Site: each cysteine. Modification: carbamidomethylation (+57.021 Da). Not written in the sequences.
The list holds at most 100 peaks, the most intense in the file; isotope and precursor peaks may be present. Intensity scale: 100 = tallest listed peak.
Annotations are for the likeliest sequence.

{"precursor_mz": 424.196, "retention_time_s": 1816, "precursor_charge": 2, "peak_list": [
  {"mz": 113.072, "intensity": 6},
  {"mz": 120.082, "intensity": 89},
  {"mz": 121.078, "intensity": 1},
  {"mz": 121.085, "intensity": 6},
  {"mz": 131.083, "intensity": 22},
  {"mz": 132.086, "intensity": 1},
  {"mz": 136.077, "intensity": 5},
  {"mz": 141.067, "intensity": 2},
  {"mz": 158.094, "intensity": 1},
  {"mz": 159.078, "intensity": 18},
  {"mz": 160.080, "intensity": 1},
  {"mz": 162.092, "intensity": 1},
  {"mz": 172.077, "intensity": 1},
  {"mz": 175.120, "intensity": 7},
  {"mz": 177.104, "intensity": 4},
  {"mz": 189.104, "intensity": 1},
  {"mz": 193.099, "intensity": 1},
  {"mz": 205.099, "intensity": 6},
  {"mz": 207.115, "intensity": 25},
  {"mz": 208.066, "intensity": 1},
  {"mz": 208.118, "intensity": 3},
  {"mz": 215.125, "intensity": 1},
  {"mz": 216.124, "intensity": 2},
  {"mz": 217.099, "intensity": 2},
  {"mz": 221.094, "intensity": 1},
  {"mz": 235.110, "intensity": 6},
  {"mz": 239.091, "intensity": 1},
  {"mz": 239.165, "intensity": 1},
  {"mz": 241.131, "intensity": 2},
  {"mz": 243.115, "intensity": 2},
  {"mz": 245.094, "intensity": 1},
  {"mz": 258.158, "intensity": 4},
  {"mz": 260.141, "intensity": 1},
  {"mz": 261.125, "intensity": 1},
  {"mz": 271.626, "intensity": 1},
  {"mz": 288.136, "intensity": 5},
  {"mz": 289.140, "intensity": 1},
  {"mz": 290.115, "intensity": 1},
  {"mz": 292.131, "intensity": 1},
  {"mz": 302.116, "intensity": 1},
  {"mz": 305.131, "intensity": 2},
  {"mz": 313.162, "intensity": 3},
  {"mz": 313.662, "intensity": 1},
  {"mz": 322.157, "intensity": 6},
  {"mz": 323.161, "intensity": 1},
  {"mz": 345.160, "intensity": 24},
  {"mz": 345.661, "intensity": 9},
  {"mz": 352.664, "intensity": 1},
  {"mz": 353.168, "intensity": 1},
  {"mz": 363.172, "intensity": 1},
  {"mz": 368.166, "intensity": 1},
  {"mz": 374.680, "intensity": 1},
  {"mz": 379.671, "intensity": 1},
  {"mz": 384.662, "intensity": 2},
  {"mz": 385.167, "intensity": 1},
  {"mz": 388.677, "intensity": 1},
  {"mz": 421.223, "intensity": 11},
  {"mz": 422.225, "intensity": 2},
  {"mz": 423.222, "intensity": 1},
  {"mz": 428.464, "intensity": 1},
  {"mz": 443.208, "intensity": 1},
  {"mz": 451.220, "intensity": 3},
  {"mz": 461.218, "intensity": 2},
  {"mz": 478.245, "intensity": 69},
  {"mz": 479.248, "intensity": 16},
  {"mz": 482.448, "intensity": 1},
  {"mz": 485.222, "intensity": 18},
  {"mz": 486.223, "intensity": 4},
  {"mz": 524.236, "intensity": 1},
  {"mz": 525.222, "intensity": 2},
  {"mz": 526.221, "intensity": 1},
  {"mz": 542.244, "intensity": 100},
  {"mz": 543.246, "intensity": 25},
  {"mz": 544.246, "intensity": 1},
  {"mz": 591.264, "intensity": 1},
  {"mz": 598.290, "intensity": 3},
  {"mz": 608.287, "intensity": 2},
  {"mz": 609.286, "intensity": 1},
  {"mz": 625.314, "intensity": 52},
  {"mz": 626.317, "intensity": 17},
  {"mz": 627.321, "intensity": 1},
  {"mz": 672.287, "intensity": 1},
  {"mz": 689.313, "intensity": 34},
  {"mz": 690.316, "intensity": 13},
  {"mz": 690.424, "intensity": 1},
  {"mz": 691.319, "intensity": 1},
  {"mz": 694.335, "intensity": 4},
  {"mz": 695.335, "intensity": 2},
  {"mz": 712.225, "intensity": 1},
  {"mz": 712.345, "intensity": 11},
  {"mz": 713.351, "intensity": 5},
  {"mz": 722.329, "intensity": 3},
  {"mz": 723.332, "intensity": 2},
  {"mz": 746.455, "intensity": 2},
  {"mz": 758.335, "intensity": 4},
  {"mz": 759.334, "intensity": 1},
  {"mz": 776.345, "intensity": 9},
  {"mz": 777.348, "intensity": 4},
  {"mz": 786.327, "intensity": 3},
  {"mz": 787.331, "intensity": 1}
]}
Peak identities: 175.120 -> y1 | 322.157 -> y2 | 485.222 -> y3 | 542.244 -> y4 | 271.626 -> y4(2+) | 689.313 -> y5 | 345.160 -> y5(2+) | 776.345 -> y6 | 388.677 -> y6(2+) | 159.078 -> b2 | 363.172 -> b4 | 158.094 -> y1-NH3 | 258.158 -> y2-CH4SO | 305.131 -> y2-NH3 | 421.223 -> y3-CH4SO | 478.245 -> y4-CH4SO | 524.236 -> y4-H2O | 525.222 -> y4-NH3 | 625.314 -> y5-CH4SO | 672.287 -> y5-NH3 | 313.162 -> y5-CH4SO(2+) | 712.345 -> y6-CH4SO | 758.335 -> y6-H2O | 379.671 -> y6-H2O(2+) | 141.067 -> b2-H2O | 288.136 -> b3-H2O | 131.083 -> a2 | 177.104 -> internal-FG-CO | 193.099 -> internal-GY-CO | 205.099 -> internal-FG | 207.115 -> internal-SF-CO | 217.099 -> internal-SF-H2O | 221.094 -> internal-GY | 235.110 -> internal-SF | 292.131 -> internal-SFG | 368.166 -> internal-FGY | 120.082 -> immonium F | 136.077 -> immonium Y | 121.085 -> immonium F isotope | 132.086 -> a2 isotope | 160.080 -> b2 isotope | 208.118 -> internal-SF-CO isotope | 289.140 -> b3-H2O isotope | 313.662 -> y5-CH4SO(2+) isotope | 323.161 -> y2 isotope | 345.661 -> y5(2+) isotope | 422.225 -> y3-CH4SO isotope | 479.248 -> y4-CH4SO isotope | 486.223 -> y3 isotope | 526.221 -> y4-NH3 isotope | 543.246 -> y4 isotope | 544.246 -> y4 2nd isotope | 626.317 -> y5-CH4SO isotope | 627.321 -> y5-CH4SO 2nd isotope | 690.316 -> y5 isotope | 691.319 -> y5 2nd isotope | 713.351 -> y6-CH4SO isotope | 759.334 -> y6-H2O isotope | 777.348 -> y6 isotope
Interpretation: ASFGYM[Oxidation]R
Reliability: firm
Elemental formula: C37H54N10O11S
Matched intensity: 92%
Backbone bonds with an ion: 6 of 6
Source protein: Sesquipedalian-2 (PHETA2, Q6ICB4)
Residues: 119-125
Organism: Homo sapiens

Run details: Species sampled: Homo sapiens. The proteins underwent trypsin digestion. Fragment ions were generated by HCD.